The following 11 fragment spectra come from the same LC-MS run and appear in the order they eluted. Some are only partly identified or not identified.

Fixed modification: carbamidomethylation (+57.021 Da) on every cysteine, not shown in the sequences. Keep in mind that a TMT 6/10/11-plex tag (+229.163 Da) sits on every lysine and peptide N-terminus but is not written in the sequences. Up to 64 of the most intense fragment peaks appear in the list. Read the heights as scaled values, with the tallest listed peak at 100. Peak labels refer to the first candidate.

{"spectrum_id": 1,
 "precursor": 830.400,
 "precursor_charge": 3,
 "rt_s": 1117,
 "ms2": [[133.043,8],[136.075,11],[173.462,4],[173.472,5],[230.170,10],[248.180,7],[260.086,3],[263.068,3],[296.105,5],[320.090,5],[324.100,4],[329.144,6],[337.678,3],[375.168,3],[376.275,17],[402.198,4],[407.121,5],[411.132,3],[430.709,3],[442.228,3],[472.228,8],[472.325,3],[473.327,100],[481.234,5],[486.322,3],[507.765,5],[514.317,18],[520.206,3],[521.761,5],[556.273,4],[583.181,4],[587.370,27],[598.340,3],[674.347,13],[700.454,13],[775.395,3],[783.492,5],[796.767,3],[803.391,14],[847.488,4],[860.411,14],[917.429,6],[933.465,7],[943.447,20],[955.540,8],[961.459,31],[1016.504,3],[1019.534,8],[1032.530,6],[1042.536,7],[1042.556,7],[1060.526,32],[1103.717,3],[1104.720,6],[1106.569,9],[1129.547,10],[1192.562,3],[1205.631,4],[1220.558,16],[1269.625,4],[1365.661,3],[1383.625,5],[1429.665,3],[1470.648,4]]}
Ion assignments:
  376.275 y1 +K
  473.327 y2 +P
  587.370 y3 +N
  700.454 y4 +L
  847.488 y5 +M[+15.9949]
  1019.534 y7 +GD
  1106.569 y8 +S
  1269.625 y9 +Y
  1429.665 y10 +C
  514.317 b4
  674.347 b5 +C
  803.391 b6 +E
  860.411 b7 +G
  961.459 b8 +T
  1060.526 b9 +V
  1220.558 b10 +C
  1383.625 b11 +Y
  1470.648 b12 +S
  783.492 y5-64
  955.540 y7-64
  1205.631 y9-64
  1365.661 y10-64
  943.447 b8-18
  486.322 a4
  775.395 a6
  933.465 a8
  1032.530 a9
  1192.562 a10
  260.086 int. SGD
  263.068 int. DM[+15.9949]
  296.105 int. CY-28
  320.090 int. GDM[+15.9949]
  324.100 int. CY
  375.168 int. M[+15.9949]LN
  407.121 int. SGDM[+15.9949]
  411.132 int. CYS
  133.043 immonium C(cam)
  136.075 immonium Y
  230.170 tag ion
Proposed peptides:
#1 AGGVCEGTVCYSGDM[+15.9949]LNPK (0.99)
Cleavages seen: 14 of 18 | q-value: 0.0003 | Organism: Chaetomium thermophilum

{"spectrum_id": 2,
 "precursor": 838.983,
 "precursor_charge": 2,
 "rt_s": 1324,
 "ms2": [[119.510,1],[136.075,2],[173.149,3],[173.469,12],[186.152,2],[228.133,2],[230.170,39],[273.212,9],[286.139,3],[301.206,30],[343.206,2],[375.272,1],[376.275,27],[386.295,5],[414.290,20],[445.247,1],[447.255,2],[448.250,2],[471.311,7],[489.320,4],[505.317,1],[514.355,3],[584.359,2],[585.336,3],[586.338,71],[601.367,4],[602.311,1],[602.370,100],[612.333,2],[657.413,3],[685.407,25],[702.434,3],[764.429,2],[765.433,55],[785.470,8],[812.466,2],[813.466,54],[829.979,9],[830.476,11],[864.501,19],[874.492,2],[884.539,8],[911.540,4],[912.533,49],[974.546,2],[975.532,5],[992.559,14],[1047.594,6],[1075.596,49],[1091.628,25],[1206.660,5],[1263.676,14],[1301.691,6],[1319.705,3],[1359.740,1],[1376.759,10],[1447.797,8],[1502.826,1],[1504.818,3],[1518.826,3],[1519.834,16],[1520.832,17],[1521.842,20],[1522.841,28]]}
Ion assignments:
  376.275 y1 +K
  505.317 y2 +E
  602.370 y3 +P
  765.433 y4 +Y
  864.501 y5 +V
  992.559 y6 +Q
  1091.628 y7 +V
  1206.660 y8 +D
  1263.676 y9 +G
  1376.759 y10 +L
  301.206 b1 +A
  414.290 b2 +L
  471.311 b3 +G
  586.338 b4 +D
  685.407 b5 +V
  813.466 b6 +Q
  912.533 b7 +V
  1075.596 b8 +Y
  1301.691 b10 +PE
  584.359 y3-18
  974.546 y6-18
  975.532 y6-17
  1359.740 y10-17
  273.212 a1
  386.295 a2
  657.413 a5
  785.470 a6
  884.539 a7
  829.979 precursor-18^2
  830.476 precursor-17^2
  228.133 int. VQ
  286.139 int. LGD
  136.075 immonium Y
  230.170 tag ion
Proposed peptides:
#1 ALGDVQVYPEK (0.99)
Cleavages seen: 10 of 10 | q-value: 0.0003 | Organism: Chaetomium thermophilum

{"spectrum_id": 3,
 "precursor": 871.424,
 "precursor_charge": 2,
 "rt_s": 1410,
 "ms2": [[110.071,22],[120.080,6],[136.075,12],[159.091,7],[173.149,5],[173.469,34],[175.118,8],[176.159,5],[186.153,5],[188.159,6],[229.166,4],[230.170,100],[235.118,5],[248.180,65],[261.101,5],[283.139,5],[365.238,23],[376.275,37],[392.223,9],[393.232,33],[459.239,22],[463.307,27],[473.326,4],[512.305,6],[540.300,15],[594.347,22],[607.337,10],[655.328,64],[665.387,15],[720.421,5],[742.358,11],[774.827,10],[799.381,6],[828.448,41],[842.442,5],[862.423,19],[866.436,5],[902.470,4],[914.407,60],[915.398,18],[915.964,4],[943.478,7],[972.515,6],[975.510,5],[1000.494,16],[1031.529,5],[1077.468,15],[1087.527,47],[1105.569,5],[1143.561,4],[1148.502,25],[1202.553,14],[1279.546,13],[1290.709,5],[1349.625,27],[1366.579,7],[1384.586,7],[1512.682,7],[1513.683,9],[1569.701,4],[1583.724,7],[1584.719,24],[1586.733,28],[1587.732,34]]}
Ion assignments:
  376.275 y1 +K
  463.307 y2 +S
  594.347 y3 +M
  665.387 y4 +A
  828.448 y5 +Y
  943.478 y6 +D
  1000.494 y7 +G
  1087.527 y8 +S
  1202.553 y9 +D
  1349.625 y10 +F
  393.232 b1 +Y
  540.300 b2 +F
  655.328 b3 +D
  742.358 b4 +S
  799.381 b5 +G
  914.407 b6 +D
  1077.468 b7 +Y
  1148.502 b8 +A
  1279.546 b9 +M
  1366.579 b10 +S
  365.238 a1
  512.305 a2
  862.423 precursor-18^2
  120.080 immonium F
  136.075 immonium Y
  230.170 tag ion
Proposed peptides:
#1 YFDSGDYAMSK (0.99)
Cleavages seen: 10 of 10 | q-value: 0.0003 | Organism: Chaetomium thermophilum

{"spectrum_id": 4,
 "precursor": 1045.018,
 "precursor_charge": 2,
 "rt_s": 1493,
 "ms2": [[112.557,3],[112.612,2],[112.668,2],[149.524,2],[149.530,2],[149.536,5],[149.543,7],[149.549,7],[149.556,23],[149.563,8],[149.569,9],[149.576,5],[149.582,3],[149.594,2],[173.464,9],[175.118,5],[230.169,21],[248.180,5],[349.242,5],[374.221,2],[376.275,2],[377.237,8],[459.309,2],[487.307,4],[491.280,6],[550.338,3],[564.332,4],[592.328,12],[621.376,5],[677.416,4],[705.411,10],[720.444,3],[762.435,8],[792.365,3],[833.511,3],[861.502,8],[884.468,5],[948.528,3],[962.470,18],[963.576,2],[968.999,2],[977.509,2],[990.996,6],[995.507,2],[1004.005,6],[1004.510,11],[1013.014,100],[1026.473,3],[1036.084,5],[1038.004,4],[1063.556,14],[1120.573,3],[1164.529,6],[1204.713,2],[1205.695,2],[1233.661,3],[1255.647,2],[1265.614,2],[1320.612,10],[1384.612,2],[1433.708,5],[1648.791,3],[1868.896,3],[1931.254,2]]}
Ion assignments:
  175.118 y1 +R
  1026.473 y10
  1384.612 y14
  377.237 b1 +F
  491.280 b2 +N
  592.328 b3 +T
  705.411 b4 +I
  762.435 b5 +G
  861.502 b6 +V
  948.528 b7 +S
  1063.556 b8 +D
  1120.573 b9 +G
  1233.661 b10 +I
  792.365 y8-64
  962.470 y10-64
  1164.529 y12-64
  1320.612 y14-64
  1433.708 y15-64
  1648.791 y17-64
  349.242 a1
  564.332 a3
  677.416 a4
  1013.014 precursor-64^2
  230.169 tag ion
Proposed peptides:
#1 FNTIGVSDGISM[+15.9949]GTTGMR (0.55)
#2 FNTIGVSDGISMGTTGM[+15.9949]R (0.45)
Organism: Chaetomium thermophilum
Likely co-fragmented peptide: SGIGPQDQLEIVASSK [z=2] - b2 374.221, y1 376.275, b3 487.307, y3 550.338, y4 621.376, y5 720.444, b7 884.468

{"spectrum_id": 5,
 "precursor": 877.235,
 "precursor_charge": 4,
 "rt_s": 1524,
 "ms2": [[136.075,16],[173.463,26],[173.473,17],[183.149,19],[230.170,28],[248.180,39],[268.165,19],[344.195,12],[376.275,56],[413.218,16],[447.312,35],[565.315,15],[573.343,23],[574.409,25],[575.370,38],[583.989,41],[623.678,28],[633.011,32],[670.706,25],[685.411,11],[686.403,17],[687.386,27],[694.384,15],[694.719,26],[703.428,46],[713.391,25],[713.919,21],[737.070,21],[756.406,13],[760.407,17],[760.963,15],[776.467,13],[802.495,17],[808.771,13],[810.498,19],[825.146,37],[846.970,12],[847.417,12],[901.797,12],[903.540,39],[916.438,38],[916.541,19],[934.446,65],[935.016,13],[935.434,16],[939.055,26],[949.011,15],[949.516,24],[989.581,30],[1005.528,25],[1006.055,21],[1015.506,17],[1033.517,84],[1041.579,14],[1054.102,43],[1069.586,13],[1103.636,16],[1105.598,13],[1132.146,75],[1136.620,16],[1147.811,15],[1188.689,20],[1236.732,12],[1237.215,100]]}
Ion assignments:
  376.275 y1 +K
  1147.811 y4 +GKK
  574.409 y4^2
  760.963 y7^2 +EED
  810.498 y8^2 +V
  903.540 y9^2 +W
  939.055 y10^2 +A
  989.581 y11^2 +T
  1054.102 y12^2 +E
  1103.636 y13^2 +V
  1132.146 y14^2 +G
  1188.689 y15^2 +I
  1237.215 y16^2 +P
  825.146 y16^3
  573.343 b3 +TLE
  687.386 b5 +GG
  847.417 b6 +C
  934.446 b7 +S
  1033.517 b8 +V
  916.438 b7-18
  1015.506 b8-18
  1005.528 a8
  268.165 int. PIG
  230.170 tag ion
Proposed peptides:
#1 TLEGGCSVPIGVETAWVEEDGKKK (0.99)
Cleavages seen: 16 of 23 | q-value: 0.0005 | Organism: Chaetomium thermophilum

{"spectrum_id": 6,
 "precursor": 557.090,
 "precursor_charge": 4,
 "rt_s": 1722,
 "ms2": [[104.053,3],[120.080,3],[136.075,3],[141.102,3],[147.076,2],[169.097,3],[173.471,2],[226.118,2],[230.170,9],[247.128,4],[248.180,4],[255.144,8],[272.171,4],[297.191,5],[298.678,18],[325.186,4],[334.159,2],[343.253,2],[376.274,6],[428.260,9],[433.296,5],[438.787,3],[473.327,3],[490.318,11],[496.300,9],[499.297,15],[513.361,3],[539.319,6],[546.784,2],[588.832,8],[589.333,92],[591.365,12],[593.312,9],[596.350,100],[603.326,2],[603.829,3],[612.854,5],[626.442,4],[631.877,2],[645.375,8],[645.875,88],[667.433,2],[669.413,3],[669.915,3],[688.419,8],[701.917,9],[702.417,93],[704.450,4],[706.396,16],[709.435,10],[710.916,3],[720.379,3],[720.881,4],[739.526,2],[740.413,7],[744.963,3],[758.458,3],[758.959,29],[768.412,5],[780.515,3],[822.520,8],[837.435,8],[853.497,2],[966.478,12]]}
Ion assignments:
  272.171 y2 +PR
  428.260 y4 +GV
  499.297 y5 +A
  596.350 y6 +P
  298.678 y6^2
  709.435 y7 +I
  822.520 y8 +I
  438.787 b4^2
  496.300 b5^2 +D
  589.333 b7^2 +AD
  645.875 b8^2 +I
  702.417 b9^2 +I
  758.959 b10^2 +I
  255.144 y2-17
  141.102 int. PA-28
  169.097 int. PA
  226.118 int. PAG
  325.186 int. PAGV
  120.080 immonium F
  230.170 tag ion
Proposed peptides:
#1 AAFKDADIIIIPAGVPR (0.99)
Cleavages seen: 10 of 16 | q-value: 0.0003 | Organism: Chaetomium thermophilum

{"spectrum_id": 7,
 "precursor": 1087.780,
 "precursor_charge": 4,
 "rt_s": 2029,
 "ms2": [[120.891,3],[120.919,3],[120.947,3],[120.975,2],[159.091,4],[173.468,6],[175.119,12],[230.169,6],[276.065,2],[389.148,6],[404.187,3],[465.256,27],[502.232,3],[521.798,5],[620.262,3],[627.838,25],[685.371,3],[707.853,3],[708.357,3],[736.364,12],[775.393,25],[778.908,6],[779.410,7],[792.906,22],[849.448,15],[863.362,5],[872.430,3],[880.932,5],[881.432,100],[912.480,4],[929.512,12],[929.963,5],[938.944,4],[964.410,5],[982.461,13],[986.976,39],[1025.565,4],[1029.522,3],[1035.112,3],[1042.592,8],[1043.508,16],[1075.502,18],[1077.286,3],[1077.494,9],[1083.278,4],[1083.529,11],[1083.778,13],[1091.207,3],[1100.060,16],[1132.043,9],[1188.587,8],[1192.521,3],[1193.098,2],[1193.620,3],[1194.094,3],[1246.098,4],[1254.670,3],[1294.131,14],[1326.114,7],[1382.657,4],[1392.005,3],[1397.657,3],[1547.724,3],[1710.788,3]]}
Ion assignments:
  175.119 y1 +R
  404.187 y3 +ND
  620.262 y5 +SE
  863.362 y7 +GW
  964.410 y8 +T
  1077.494 y9 +I
  1192.521 y10 +D
  775.393 y11^2 +K
  881.432 y13^2 +PD
  938.944 y14^2 +D
  982.461 y15^2 +S
  1075.502 y16^2 +W
  1132.043 y17^2 +L
  1188.587 y18^2 +L
  1246.098 y19^2 +D
  1326.114 y20^2 +C
  1382.657 y21^2 +L
  1547.724 y24^2 +CGL
  929.512 b6
  465.256 b6^2
  1042.592 b7 +I
  521.798 b7^2
  1254.670 b9 +PD
  627.838 b9^2
  707.853 b10^2 +C
  736.364 b11^2 +G
  792.906 b12^2 +L
  849.448 b13^2 +L
  986.976 b15^2 +CD
  1100.060 b17^2 +LL
  1193.098 b18^2 +W
  1294.131 b20^2 +SD
  1091.207 b24^3
  1392.005 b32^3
  872.430 y13-18^2
  912.480 b6-17
  1025.565 b7-17
  1083.278 precursor-18^4
  1083.529 precursor-17^4
  276.065 int. DC
  389.148 int. LCD
  502.232 int. LLCD
  685.371 int. DPDK
  159.091 immonium W
  230.169 tag ion
  708.357 b10^2+i
  1083.778 precursor-17^4+i
Proposed peptides:
#1 VMRPTDIPDCGLLCDLLWSDPDKDITGWSENDR (0.99)
Cleavages seen: 22 of 32 | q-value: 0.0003 | Organism: Chaetomium thermophilum

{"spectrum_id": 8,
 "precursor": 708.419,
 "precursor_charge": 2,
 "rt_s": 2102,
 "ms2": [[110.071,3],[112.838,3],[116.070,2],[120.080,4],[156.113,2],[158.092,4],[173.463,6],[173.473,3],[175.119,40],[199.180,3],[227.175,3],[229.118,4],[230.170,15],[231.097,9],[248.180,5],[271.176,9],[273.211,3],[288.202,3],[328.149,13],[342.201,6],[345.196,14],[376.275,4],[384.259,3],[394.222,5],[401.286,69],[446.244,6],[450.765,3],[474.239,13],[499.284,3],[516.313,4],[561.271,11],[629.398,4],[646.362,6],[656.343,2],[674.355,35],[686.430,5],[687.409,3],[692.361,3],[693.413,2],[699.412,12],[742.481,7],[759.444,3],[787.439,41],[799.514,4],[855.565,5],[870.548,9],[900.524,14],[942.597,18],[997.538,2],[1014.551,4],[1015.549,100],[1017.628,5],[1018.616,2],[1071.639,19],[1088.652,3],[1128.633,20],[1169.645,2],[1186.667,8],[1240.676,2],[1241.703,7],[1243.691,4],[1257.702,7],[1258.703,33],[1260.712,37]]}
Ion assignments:
  175.119 y1 +R
  288.202 y2 +L
  401.286 y3 +L
  516.313 y4 +D
  629.398 y5 +L
  742.481 y6 +L
  855.565 y7 +L
  942.597 y8 +S
  1071.639 y9 +E
  345.196 b1 +D
  474.239 b2 +E
  561.271 b3 +S
  674.355 b4 +L
  787.439 b5 +L
  900.524 b6 +L
  1015.549 b7 +D
  1128.633 b8 +L
  158.092 y1-17
  271.176 y2-17
  384.259 y3-17
  499.284 y4-17
  656.343 b4-18
  997.538 b7-18
  446.244 a2
  646.362 a4
  759.444 a5
  699.412 precursor-18^2
  199.180 int. LL-28
  227.175 int. LL
  229.118 int. LD
  342.201 int. LLD
  230.170 tag ion
Proposed peptides:
#1 DESLLLDLLR (0.99)
Cleavages seen: 9 of 9 | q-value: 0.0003 | Organism: Chaetomium thermophilum

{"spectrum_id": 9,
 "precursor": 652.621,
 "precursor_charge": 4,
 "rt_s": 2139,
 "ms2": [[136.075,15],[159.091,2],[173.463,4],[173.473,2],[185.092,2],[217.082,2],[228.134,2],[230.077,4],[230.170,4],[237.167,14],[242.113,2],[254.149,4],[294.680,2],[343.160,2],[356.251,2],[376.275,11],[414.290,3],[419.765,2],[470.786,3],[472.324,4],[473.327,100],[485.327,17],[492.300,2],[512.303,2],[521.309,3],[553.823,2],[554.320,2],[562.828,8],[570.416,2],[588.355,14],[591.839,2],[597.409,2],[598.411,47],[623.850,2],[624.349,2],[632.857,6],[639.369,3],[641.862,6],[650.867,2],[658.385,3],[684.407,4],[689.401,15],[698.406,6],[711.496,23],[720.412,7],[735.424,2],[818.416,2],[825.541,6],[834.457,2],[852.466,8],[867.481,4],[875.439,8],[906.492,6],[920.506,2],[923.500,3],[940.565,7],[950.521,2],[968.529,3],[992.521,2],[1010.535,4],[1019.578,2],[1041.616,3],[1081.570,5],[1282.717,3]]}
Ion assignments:
  376.275 y1 +K
  473.327 y2 +P
  237.167 y2^2
  588.355 y3 +D
  294.680 y3^2
  689.401 y4 +T
  852.466 y5 +Y
  923.500 y6 +A
  1010.535 y7 +S
  1081.570 y8 +A
  834.457 y14^2
  414.290 b2 +LA
  485.327 b3 +A
  598.411 b4 +L
  711.496 b5 +I
  825.541 b6 +N
  940.565 b7 +D
  1041.616 b8 +T
  992.521 y7-18
  1282.717 b11-18
  570.416 a4
  217.082 int. DT
  228.134 int. IN
  230.077 int. ND
  343.160 int. IND
  136.075 immonium Y
  230.170 tag ion
Proposed peptides:
#1 LAALINDTTGTLIASAYTDPK (0.99)
Cleavages seen: 15 of 20 | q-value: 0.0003 | Organism: Chaetomium thermophilum
Likely co-fragmented peptide: YVFLDTLGCGLEALR [z=3] - b2 492.300, b3 639.369, y6 658.385, y7 818.416, b5 867.481, y8 875.439, b6 968.529

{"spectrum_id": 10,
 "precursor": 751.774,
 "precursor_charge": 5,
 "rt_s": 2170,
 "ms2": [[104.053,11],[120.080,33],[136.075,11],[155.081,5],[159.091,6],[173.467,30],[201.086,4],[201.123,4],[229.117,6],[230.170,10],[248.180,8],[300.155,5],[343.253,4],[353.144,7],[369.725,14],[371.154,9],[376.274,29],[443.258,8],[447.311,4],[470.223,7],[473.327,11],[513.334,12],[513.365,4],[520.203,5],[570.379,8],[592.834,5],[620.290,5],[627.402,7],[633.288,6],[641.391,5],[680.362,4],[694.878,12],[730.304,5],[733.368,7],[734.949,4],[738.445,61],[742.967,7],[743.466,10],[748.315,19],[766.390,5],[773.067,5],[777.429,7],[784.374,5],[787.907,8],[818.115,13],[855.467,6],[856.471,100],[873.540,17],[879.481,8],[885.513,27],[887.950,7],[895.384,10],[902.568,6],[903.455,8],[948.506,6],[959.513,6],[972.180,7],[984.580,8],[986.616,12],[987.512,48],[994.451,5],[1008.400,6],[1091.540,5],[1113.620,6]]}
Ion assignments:
  376.274 y1 +K
  513.334 y2 +H
  641.391 y3 +Q
  738.445 y4 +P
  369.725 y4^2
  885.513 y5 +F
  443.258 y5^2
  984.580 y6 +V
  1113.620 y7 +E
  592.834 y8^2 +A
  694.878 y10^2 +GF
  787.907 y12^2 +AD
  887.950 y14^2 +EA
  343.253 b1 +L
  570.379 b4 +GLG
  627.402 b5 +G
  856.471 b8 +GGD
  987.512 b9 +M
  959.513 a9
  155.081 int. PG
  201.086 int. EA
  201.123 int. EV-28
  229.117 int. EV
  300.155 int. VEA
  371.154 int. PGSE
  470.223 int. PGSEV
  633.288 int. PGSEVY
  104.053 immonium M
  120.080 immonium F
  136.075 immonium Y
  230.170 tag ion
Proposed peptides:
#1 LGLGGGGDMPGSEVYDFVEAADGFAEVFPQHK (0.99)
Cleavages seen: 16 of 31 | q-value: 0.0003 | Organism: Chaetomium thermophilum

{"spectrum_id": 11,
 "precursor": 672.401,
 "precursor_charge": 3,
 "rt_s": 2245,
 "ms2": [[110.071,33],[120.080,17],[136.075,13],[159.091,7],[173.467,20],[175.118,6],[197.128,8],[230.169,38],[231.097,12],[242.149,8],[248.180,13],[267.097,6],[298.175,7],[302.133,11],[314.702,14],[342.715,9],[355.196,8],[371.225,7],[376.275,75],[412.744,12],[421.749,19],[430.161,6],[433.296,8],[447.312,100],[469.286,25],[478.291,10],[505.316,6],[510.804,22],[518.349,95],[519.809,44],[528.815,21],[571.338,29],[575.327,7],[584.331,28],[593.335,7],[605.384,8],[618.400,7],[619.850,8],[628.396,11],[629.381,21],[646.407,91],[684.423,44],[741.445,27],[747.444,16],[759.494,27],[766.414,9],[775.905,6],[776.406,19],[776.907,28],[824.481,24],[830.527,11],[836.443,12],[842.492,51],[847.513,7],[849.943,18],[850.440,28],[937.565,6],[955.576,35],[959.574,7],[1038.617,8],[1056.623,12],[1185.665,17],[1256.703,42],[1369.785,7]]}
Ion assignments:
  376.275 y1 +K
  447.312 y2 +A
  518.349 y3 +A
  646.407 y4 +Q
  759.494 y5 +I
  830.527 y6 +A
  959.574 y7 +E
  571.338 b3 +VNQ
  684.423 b4 +I
  741.445 b5 +G
  842.492 b6 +T
  955.576 b7 +L
  1056.623 b8 +T
  1185.665 b9 +E
  1256.703 b10 +A
  1369.785 b11 +I
  628.396 y4-18
  629.381 y4-17
  824.481 b6-18
  937.565 b7-18
  1038.617 b8-18
  231.097 int. TE
  242.149 int. QI
  302.133 int. TEA
  230.169 tag ion
Proposed peptides:
#1 VNQIGTLTEAIQAAK (0.99)
Cleavages seen: 12 of 14 | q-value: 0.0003 | Organism: Chaetomium thermophilum

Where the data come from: The sample was sourced from Thermochaetoides thermophila. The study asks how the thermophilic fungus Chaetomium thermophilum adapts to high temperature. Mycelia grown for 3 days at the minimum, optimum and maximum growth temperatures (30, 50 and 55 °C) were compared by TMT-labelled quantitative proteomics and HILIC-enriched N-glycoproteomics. Recorded for this sample: strain: CGMCC 3.17990; material: mycelium; medium: CCM medium; time: 3 days growth; temperature: 30, 50 and 55 °C mixed in one TMT set; fraction: 18. The proteins had been digested by trypsin. The fragmentation method was HCD, and the measurements were made on Q Exactive Plus.